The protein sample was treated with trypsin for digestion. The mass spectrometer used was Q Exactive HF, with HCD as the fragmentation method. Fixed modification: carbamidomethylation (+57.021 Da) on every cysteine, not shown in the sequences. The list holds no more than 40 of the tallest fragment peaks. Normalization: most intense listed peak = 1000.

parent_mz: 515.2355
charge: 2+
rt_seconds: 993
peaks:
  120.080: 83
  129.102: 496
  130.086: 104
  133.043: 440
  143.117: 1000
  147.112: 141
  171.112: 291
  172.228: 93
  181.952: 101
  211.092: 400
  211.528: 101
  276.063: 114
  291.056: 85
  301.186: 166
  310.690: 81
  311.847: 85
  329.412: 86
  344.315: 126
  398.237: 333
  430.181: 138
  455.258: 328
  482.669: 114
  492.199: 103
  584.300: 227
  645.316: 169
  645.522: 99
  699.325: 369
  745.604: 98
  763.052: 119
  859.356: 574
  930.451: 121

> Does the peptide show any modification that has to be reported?
No modifications to list.

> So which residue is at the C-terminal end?
It is lysine (K).

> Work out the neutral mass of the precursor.
Result 1028.456 Da; calc: (m/z − 1.00728) × 2.

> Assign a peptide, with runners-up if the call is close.
GICDEGPPGK
Estimated confidence: very high, 99%

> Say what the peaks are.
129.102: y1-H2O, 130.086: y1-NH3, 133.043: imm(C(cam)), 143.117: a2, 147.112: y1, 171.112: b2, 276.063: internal CD, 301.186: y3, 398.237: y4, 430.181: y8(2+), 455.258: y5, 584.300: y6, 699.325: y7, 859.356: y8

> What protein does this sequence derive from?
Uncharacterized protein LOC116297541 (LOC116297541, A0A6P8I287, Actinia tenebrosa), residues 23 to 32.

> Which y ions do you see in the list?
y1, y3, y4, y5, y6, y7 and y8.

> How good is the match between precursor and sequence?
Expected m/z 515.2371; deviation -3.2 ppm.